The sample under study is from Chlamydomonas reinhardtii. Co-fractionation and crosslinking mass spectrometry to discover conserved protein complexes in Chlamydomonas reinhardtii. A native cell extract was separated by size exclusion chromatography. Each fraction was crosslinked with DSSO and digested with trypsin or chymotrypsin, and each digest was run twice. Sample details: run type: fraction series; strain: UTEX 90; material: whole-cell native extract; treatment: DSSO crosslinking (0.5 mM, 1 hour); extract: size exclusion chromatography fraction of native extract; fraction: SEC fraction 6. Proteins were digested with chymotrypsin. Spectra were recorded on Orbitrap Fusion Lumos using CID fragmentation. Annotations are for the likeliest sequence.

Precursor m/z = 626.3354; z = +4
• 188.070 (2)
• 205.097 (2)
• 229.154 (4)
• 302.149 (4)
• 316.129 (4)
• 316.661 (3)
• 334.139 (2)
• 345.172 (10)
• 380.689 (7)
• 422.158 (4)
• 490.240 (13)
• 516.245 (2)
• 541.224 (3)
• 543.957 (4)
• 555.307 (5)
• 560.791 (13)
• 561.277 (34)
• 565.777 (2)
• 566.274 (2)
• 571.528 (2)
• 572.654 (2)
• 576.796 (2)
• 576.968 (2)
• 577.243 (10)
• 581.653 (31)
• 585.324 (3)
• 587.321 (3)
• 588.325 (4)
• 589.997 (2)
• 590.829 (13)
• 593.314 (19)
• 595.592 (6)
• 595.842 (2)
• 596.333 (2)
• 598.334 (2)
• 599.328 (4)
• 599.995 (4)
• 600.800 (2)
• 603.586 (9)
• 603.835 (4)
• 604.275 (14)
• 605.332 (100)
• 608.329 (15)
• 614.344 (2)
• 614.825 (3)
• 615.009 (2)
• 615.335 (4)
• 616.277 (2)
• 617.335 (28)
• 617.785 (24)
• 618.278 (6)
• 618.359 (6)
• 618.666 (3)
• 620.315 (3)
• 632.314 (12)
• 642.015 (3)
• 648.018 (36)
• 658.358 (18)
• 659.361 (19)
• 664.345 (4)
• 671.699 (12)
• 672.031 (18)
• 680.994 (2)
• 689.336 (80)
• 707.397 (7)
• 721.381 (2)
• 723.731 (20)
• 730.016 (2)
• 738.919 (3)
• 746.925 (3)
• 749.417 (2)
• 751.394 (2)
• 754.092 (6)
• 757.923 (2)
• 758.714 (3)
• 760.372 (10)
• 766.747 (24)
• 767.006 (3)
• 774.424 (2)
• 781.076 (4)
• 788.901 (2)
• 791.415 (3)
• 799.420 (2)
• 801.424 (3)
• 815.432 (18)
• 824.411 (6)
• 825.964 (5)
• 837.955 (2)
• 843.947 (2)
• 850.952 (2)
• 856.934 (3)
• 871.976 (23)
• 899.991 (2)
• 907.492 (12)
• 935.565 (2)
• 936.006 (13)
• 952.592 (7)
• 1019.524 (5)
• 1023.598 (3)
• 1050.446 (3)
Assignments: 205.097 y1 | 334.139 y2 | 490.240 y3 | 561.277 y4 | 632.314 y5 | 316.661 y5++ | 689.336 y6 | 345.172 y6++ | 760.372 y7 | 380.689 y7++ | 707.397 b13++ | 757.923 b14++ | 815.432 b15++ | 543.957 b15+++ | 871.976 b16++ | 581.653 b16+++ | 907.492 b17++ | 605.332 b17+++ | 936.006 b18++ | 648.018 b19+++ | 671.699 b20+++ | 723.731 b21+++ | 766.747 b22+++ | 316.129 y2-H2O | 672.031 b20+++ 13C
Sequence: VIVRGTANM[Oxidation]KDVLTDLAGAAREW (90%)
Elemental formula: C108H180N32O34S
Error: +2.6 ppm
Explained intensity: 56%
Cleavages seen: 10 of 22
From protein: Fungal lipase-type domain-containing protein (CHLRE_09g390615v5, A0A2K3DE56)
Protein's organism: Chlamydomonas reinhardtii
Precursor neutral mass: 2501.312 Da
Order not fixed by the main ion series: V1-L13